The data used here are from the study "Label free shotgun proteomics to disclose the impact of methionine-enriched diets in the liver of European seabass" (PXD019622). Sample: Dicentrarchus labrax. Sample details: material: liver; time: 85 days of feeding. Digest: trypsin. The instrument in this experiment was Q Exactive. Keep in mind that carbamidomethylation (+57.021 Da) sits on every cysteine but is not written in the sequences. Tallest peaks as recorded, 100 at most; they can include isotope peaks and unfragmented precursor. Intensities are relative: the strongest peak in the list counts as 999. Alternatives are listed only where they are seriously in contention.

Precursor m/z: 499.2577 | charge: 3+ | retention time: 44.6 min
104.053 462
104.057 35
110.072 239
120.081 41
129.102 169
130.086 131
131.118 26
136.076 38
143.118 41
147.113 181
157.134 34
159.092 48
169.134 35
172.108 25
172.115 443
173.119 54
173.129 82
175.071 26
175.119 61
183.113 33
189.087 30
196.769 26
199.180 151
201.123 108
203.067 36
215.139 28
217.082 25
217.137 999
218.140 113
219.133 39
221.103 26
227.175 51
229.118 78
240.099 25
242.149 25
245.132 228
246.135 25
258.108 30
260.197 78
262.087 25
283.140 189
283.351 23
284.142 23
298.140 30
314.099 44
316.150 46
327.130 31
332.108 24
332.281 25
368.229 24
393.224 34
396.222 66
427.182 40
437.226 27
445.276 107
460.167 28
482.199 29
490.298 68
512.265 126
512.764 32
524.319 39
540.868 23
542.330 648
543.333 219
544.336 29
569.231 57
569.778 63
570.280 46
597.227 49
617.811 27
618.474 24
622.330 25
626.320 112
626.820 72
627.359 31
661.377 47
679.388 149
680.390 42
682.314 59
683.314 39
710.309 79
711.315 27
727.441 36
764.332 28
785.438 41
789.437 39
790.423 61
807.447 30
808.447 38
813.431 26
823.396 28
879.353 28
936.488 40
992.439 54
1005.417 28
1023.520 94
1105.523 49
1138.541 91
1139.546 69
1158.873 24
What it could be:
#1 MLLDSEQHPGQLK - very high
Formula: C64H106N18O21S
Monoisotopic mass: 1494.7501 Da
Explained intensity: 71%
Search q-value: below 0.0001
Residues the ladder does not order: M1-L2, G10-Q11
What each peak is:
y1	147.113
y2	260.197
y4	445.276
y5	542.330
y6	679.388
y7	807.447
y8	936.488
y9	1023.520
y9 2+	512.265
y10	1138.541
y10 2+	569.778
y11 2+	626.320
b2	245.132
y1-H2O	129.102
y1-NH3	130.086
y7-NH3	790.423
y11-NH3 2+	617.811
a2	217.137
internal-DS-CO	175.071
internal-SE-CO	189.087
internal-LL-CO	199.180
internal-LD-CO	201.123
internal-DS	203.067
internal-SE	217.082
internal-LL	227.175
internal-LD	229.118
internal-EQ-H2O	240.099
internal-QL	242.149
internal-EQ	258.108
internal-PGQ	283.140
internal-LDS-H2O	298.140
internal-DSE-H2O	314.099
internal-LDS	316.150
internal-DSE	332.108
internal-PGQL	396.222
internal-DSEQ	460.167
internal-SEQH	482.199
Imm-M	104.053
Imm-H	110.072
a2 13C	218.140
b2 13C	246.135
internal-PGQ 13C	284.142
y9 2+ 13C	512.764
y5 13C	543.333
y5 13C2	544.336
y10 2+ 13C	570.280
y11 2+ 13C	626.820
y6 13C	680.390
y10 13C	1139.546